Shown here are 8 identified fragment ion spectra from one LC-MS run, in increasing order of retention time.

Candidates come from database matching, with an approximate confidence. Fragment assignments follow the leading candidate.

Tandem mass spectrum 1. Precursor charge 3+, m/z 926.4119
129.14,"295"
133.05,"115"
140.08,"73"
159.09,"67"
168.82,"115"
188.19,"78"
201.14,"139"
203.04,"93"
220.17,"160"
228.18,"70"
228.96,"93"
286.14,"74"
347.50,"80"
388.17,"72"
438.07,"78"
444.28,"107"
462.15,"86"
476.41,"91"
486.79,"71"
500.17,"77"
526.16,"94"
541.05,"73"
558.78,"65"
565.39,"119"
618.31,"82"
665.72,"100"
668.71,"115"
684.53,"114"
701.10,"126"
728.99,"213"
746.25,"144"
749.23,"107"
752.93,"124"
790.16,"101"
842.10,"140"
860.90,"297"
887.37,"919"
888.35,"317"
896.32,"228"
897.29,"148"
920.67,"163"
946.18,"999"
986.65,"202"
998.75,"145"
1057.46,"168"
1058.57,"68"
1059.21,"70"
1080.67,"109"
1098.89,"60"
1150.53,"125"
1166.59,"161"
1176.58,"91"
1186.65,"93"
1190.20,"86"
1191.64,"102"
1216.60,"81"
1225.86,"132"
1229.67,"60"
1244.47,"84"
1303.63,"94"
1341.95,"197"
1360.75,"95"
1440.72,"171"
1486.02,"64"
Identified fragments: 476.41 (y4), 790.16 (y7), 887.37 (y8), 986.65 (y9), 1057.46 (y10), 1186.65 (y11), 1360.75 (y13), 1244.47 (y24(2+)), 1229.67 (b12), 665.72 (b13(2+)), 752.93 (b15(2+)), 860.90 (b17(2+)), 896.32 (b18(2+)), 946.18 (b19(2+)), 129.14 (y1-H2O), 444.28 (y8(2+) or b13(3+)), 920.67 (parent-H2O(3+)), 159.09 (Imm-W), 888.35 (y8 iso1), 1058.57 (y10 iso1)
Possible sequences:
#1 SSDDSWGRGSHGTSSSEAVPGQEELSK	90%
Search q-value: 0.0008
Residues the ladder does not order: S1-D3, D4-G12, G21-E23, E24-K27

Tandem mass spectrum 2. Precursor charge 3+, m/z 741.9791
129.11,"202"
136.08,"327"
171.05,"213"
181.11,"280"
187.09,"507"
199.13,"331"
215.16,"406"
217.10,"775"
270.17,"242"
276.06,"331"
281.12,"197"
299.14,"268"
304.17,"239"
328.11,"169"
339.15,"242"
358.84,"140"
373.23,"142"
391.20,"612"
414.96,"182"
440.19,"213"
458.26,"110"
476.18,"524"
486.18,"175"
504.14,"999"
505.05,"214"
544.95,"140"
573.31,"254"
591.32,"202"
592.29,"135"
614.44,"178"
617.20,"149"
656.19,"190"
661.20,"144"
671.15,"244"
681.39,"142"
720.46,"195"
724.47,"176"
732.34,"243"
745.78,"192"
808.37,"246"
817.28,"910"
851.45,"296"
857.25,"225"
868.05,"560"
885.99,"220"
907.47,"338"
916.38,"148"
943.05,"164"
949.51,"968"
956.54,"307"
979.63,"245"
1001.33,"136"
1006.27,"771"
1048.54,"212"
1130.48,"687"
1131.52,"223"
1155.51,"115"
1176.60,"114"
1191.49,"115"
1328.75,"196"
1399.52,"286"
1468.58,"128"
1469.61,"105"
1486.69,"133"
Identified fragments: 591.32 (y6), 720.46 (y7), 1048.54 (y10), 276.06 (b2), 391.20 (b3), 504.14 (b4), 1176.60 (b10), 724.47 (b12(2+)), 817.28 (b14(2+)), 916.38 (b16(2+)), 217.10 (y2-H2O), 304.17 (y3-H2O), 373.23 (b3-H2O), 486.18 (b4-H2O), 808.37 (b14-H2O(2+)), 907.47 (b16-H2O(2+)), 943.05 (b17-H2O(2+)), 476.18 (y5-H2O or a4), 573.31 (y6-H2O or a5), 505.05 (b4 iso1)
Possible sequences:
#1 M(+15.99)QDIPEETESRDGEPTASES	90%
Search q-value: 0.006
Residues the ladder does not order: M1-Q2, P5-S10, R11-D12, P15-T16, A17-S20

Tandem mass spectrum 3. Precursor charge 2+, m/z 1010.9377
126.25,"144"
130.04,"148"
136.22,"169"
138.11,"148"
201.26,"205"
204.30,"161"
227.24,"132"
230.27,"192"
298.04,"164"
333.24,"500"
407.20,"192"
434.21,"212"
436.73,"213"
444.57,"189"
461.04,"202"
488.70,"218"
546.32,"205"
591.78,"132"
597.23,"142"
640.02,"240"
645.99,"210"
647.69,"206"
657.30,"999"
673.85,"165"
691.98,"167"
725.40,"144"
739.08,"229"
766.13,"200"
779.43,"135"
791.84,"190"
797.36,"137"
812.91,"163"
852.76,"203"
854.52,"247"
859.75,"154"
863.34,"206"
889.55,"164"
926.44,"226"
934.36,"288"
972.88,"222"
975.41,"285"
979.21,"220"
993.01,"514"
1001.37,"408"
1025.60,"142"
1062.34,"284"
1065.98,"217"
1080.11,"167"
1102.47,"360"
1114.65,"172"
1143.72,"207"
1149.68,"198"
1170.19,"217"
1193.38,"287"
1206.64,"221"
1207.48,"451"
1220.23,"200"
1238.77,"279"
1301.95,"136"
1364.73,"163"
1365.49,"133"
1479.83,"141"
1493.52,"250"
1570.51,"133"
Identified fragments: 204.30 (y2), 333.24 (y3), 434.21 (y4), 934.36 (y10), 1062.34 (y12), 1149.68 (y13), 1206.64 (y14), 1364.73 (y16), 657.30 (b7), 130.04 (y1-NH3), 797.36 (b9-H2O), 854.52 (b10-H2O), 1570.51 (b19-NH3)
Possible sequences:
#1 (-17.03)-QTGSDNAGTGSGAGAGSDITEGK	90%
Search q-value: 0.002
Residues the ladder does not order: Q1-A7, G8-T9, G12-A13, G14-I19, G22-K23

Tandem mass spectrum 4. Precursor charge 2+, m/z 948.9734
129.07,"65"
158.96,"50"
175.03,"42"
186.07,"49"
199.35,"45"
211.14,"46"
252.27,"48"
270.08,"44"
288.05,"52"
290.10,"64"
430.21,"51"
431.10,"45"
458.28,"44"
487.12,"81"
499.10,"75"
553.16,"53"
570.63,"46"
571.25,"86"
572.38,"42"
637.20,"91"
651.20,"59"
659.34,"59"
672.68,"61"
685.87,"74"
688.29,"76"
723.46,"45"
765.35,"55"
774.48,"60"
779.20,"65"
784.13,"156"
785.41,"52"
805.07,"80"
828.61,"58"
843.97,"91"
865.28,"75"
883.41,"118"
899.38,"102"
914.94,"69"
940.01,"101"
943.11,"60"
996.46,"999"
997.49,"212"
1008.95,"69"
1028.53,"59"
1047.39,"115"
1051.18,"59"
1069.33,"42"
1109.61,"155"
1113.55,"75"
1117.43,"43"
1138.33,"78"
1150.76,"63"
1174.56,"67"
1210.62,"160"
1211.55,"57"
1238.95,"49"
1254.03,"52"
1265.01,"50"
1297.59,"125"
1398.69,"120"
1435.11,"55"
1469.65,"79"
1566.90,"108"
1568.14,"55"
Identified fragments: 175.03 (y1), 899.38 (y10), 996.46 (y11), 1109.61 (y12), 1210.62 (y13), 1297.59 (y14), 1398.69 (y15), 1469.65 (y16), 1566.90 (y17), 784.13 (y17(2+)), 499.10 (b6), 1069.33 (b12), 1211.55 (b14), 659.34 (a8), 940.01 (parent-H2O(2+)), 997.49 (y11 iso1)
Possible sequences:
#1 GGSEPATSTLPAAAAATNGPR	99%
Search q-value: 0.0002
Residues the ladder does not order: G1-E4, A15-P20

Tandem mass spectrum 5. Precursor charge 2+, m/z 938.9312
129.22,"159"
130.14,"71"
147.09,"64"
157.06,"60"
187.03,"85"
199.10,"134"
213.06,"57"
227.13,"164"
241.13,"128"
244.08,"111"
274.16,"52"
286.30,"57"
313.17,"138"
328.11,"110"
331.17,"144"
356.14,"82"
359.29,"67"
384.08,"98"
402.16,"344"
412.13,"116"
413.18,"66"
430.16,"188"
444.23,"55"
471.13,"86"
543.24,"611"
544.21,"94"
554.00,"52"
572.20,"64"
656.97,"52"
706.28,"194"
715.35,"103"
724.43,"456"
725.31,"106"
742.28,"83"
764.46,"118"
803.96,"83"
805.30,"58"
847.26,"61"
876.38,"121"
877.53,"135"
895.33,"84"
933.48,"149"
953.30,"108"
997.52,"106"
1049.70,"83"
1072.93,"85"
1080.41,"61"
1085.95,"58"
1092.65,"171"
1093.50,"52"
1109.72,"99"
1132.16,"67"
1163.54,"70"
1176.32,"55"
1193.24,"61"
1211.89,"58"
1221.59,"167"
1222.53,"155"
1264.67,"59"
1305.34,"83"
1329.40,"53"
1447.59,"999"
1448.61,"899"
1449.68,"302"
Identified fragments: 359.29 (y3), 543.24 (y5), 706.28 (y6), 876.38 (y8), 1092.65 (y10), 1221.59 (y11), 1447.59 (y13), 724.43 (y13(2+)), 187.03 (b2), 274.16 (b3), 331.17 (b4), 430.16 (b5), 157.06 (y1-H2O), 715.35 (y13-H2O(2+)), 313.17 (b4-H2O), 412.13 (b5-H2O), 402.16 (a5), 544.21 (y5 iso1), 1093.50 (y10 iso1), 1222.53 (y11 iso1), 1448.61 (y13 iso1)
Possible sequences:
#1 GESGVPEEDTGLYPSSPR	99%
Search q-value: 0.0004
Residues the ladder does not order: G1-E2, P6-E7, D9-T10, G11-L12, P14-S15, S16-R18

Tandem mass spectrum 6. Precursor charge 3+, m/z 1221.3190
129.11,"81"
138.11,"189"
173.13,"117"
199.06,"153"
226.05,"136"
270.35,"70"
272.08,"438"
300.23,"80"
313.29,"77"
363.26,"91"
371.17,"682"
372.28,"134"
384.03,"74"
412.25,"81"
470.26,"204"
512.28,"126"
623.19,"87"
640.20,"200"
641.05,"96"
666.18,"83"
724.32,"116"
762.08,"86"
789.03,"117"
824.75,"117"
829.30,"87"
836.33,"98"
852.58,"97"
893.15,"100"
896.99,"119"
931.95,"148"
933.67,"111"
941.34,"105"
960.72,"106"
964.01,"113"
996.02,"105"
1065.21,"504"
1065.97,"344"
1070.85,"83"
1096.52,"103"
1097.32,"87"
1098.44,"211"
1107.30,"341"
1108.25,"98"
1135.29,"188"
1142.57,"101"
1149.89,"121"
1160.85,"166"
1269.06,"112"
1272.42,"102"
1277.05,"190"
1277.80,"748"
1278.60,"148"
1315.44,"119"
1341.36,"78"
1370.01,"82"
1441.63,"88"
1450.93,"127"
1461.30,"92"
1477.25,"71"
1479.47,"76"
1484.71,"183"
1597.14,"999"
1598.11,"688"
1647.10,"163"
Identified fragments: 1107.30 (y21(2+)), 1142.57 (y22(2+)), 762.08 (y22(3+)), 1277.05 (y25(2+)), 1341.36 (y26(2+)), 1484.71 (y29(2+)), 1597.14 (y31(2+)), 1065.21 (y31(3+)), 173.13 (b2), 272.08 (b3), 371.17 (b4), 470.26 (b5), 1370.01 (b28(2+)), 129.11 (y1-H2O), 226.05 (y2-H2O), 852.58 (y7 or y15(2+))
Possible sequences:
#1 TAVVVPQSQAQPATAPQAAAAQEPGQIQAPVRQQPK	90%
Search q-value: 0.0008
Residues the ladder does not order: T1-A2, P6-Q7, S8-A10, P12-T14, P16-Q28, A29-K36

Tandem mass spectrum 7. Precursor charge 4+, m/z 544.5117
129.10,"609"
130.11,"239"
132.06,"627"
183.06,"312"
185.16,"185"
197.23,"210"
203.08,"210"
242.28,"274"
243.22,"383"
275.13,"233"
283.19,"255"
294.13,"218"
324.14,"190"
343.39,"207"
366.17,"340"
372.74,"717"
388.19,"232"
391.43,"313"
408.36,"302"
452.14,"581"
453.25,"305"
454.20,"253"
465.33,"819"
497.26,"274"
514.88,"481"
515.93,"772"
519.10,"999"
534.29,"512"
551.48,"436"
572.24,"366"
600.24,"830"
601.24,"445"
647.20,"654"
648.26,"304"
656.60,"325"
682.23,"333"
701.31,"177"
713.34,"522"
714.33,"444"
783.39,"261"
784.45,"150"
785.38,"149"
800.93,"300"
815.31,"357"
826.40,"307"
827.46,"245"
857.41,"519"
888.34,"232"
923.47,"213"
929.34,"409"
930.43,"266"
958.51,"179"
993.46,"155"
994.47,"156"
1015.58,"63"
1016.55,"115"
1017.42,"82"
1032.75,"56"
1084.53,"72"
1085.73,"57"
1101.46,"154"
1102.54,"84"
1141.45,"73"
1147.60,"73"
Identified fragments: 132.06 (y1), 366.17 (y6(2+)), 1032.75 (y9), 1147.60 (y10), 275.13 (b2), 203.08 (b3(2+)), 647.20 (b5), 324.14 (b5(2+)), 372.74 (b6(2+)), 815.31 (b7), 408.36 (b7(2+)), 929.34 (b8), 465.33 (b8(2+)), 514.88 (b9(2+)), 800.93 (b14(2+)), 534.29 (b14(3+)), 857.41 (b15(2+)), 958.51 (b17(2+)), 682.23 (b18(3+)), 713.34 (y6-H2O), 1015.58 (y9-NH3), 572.24 (b10(2+) or b15(3+)), 648.26 (b5 iso1), 930.43 (b8 iso1)
Possible sequences:
#1 HHENEPANVDEATRLMAQL	99%
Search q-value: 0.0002
Residues the ladder does not order: N4-E5, E11-T13, M16-A17

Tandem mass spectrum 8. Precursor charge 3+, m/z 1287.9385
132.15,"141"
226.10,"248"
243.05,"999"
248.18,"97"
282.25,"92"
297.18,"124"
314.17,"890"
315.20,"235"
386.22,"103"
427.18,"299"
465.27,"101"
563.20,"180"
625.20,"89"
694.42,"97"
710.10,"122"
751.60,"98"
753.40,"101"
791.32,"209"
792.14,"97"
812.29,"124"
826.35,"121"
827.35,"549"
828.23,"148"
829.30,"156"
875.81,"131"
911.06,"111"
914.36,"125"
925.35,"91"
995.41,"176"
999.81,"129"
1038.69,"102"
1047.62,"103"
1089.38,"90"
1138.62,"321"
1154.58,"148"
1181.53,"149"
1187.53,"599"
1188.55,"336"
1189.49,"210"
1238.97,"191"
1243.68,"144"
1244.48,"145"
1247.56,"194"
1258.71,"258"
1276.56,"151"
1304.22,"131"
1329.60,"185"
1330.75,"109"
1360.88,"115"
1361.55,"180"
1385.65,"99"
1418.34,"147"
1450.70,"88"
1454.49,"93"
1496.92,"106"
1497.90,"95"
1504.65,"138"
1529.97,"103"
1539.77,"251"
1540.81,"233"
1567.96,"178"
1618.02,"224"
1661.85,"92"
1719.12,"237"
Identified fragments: 248.18 (y2), 563.20 (y5), 282.25 (y5(2+)), 791.32 (y7), 1187.53 (y11), 1329.60 (y13), 1539.77 (y15), 1089.38 (y22(2+)), 1360.88 (y27(2+)), 1618.02 (y32(2+)), 243.05 (b2), 314.17 (b3), 427.18 (b4), 226.10 (b2-NH3), 826.35 (b8-NH3), 1258.71 (y12 or b25-NH3(2+)), 792.14 (y7 iso1), 1188.55 (y11 iso1), 1330.75 (y13 iso1), 1540.81 (y15 iso1)
Possible sequences:
#1 NQALNSTNGELNTDDPTAGHSNAPIAAPAEVEVADETK	90%
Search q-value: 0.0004
Residues the ladder does not order: N1-Q2, N5-S6, T7-L11, N12-P16, T17-A23, P24-I25, P28-V31, E32-V33, A34-E36, T37-K38

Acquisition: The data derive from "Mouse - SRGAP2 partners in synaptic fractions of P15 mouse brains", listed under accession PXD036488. The analysed material came from Mus musculus. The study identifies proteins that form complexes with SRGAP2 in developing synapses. Digestion protease: trypsin. Instrument = Orbitrap Fusion; fragmentation = HCD. Fragment masses are of low resolution, good to about 0.5 m/z.